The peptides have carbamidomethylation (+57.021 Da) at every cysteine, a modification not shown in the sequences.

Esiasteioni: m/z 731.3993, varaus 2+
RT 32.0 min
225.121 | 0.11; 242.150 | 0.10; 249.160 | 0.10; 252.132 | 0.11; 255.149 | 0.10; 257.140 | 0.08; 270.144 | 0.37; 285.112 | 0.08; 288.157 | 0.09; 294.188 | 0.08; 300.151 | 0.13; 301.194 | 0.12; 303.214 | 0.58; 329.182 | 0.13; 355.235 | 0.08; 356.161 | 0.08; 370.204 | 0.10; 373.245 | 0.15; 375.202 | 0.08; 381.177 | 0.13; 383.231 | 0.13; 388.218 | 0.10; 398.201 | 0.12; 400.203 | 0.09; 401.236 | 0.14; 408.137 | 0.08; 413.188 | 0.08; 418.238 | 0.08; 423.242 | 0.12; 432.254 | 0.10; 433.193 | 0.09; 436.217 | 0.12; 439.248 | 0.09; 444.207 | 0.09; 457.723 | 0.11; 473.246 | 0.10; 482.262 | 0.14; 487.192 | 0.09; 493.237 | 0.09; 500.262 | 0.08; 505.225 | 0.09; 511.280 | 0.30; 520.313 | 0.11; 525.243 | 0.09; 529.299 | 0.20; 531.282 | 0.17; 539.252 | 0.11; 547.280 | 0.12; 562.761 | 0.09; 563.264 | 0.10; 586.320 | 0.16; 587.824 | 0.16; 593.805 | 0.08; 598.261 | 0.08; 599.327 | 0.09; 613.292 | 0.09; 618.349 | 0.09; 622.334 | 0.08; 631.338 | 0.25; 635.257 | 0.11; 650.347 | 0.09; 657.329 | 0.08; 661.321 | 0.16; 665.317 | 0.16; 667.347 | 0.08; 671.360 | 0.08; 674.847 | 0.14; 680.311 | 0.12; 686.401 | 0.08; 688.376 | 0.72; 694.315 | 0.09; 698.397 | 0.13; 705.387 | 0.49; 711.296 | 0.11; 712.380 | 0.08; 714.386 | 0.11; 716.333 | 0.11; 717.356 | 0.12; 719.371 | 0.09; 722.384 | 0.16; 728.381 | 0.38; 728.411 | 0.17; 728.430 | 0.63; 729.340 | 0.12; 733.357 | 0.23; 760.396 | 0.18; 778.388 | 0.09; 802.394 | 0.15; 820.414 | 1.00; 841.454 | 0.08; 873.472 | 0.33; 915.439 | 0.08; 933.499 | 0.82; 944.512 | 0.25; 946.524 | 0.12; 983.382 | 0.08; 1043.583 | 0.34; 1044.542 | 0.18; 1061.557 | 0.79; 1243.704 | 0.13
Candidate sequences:
1. LSSLQIDSSIDKR | 99%
Modifications: none; Formula: C61H108N18O23; Matched intensity: 41%; Bond coverage: 10 of 12; Neutral mass: 1460.784 Da; Order not fixed by the main ion series: S9-I10, K12-R13
Fragment matches:
  270.144 b3-18
  288.157 b3
  303.214 y2
  329.182 SLQ internal
  355.235 LQI internal
  373.245 a4
  383.231 b4-18
  401.236 b4
  418.238 y3
  444.207 QIDS internal
  511.280 b5-18
  529.299 b5
  531.282 y9^2
  587.824 y10^2
  618.349 y5
  622.334 y11-18^2
  631.338 y11^2
  674.847 y12^2
  705.387 y6
  722.384 precursor-18^2
  802.394 y7-18
  820.414 y7
  933.499 y8
  1044.542 b10
  1061.557 y9

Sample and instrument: Organism(s): Arabidopsis thaliana. Experimental condition: extract: IgG bead affinity purification, in-gel tryptic digest. The peptides come from proteins digested with trypsin. The measurements were made on maXis.